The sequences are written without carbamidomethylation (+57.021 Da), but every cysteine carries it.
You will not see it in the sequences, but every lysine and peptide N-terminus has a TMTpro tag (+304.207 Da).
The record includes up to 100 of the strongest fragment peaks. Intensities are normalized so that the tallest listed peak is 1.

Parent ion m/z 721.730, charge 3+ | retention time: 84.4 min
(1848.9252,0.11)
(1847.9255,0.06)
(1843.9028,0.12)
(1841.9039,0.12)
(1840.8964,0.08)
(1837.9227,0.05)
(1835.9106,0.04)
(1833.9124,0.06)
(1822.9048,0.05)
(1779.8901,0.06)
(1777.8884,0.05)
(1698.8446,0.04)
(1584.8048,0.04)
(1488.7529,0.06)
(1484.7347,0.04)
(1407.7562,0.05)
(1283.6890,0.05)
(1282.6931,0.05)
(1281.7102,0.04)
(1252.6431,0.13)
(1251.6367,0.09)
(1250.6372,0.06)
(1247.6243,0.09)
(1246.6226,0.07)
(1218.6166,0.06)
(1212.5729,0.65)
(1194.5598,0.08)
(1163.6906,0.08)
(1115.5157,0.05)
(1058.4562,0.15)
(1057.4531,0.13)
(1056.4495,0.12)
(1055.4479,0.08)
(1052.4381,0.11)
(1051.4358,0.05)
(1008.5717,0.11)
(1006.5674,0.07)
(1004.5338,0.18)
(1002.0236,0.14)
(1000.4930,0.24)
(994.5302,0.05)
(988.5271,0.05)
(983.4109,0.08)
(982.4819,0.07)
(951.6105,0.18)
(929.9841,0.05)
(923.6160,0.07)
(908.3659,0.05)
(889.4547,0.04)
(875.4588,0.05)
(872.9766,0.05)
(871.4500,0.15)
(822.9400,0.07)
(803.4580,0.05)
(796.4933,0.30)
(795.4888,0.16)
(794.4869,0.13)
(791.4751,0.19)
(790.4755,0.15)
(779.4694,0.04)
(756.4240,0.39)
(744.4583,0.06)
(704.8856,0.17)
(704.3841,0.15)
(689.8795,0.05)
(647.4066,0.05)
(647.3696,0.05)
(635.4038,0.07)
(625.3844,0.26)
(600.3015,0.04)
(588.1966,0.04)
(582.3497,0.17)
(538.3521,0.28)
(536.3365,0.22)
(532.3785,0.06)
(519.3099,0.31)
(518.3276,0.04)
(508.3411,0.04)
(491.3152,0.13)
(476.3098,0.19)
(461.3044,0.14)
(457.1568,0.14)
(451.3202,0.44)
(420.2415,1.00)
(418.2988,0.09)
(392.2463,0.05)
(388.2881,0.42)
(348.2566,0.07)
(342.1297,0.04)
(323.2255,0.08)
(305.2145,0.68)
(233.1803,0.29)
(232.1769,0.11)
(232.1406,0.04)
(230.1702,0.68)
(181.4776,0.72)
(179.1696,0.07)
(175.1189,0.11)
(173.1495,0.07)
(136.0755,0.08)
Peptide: DVKPDEDMSSK
Match probability: 99%
Bonds covered: 10 of 10
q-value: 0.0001
Measured neutral mass: 2162.168 Da
Residues the ladder does not order: none
Fragment annotation:
cleaved tag: 305.2145
internal PDE: 342.1297
a1: 392.2463
b1: 420.2415
y1: 451.3202
internal PDED: 457.1568
b3++: 476.3098
a2: 491.3152
b2: 519.3099
y2: 538.3521
b5++: 582.3497
internal PDEDM: 588.1966
y3: 625.3844
b7++: 704.3841
b7++ isotope: 704.8856
internal VKPD: 744.4583
y4: 756.4240
y9++: 822.9400
y5: 871.4500
a3: 923.6160
b3: 951.6105
y6-H2O: 982.4819
y6: 1000.4930
y7: 1115.5157
b5: 1163.6906
y8-H2O: 1194.5598
y8: 1212.5729
b7: 1407.7562

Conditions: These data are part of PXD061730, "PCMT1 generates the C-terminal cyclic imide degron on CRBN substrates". The study's record names Homo sapiens and Mus musculus. Experimental condition: run type: fraction series; material: hippocampus; tmt channels: wild type and Crbn knockout mice (4 each); fraction: 14. The proteins were cleaved with trypsin. Run on Orbitrap Eclipse, fragmented with HCD.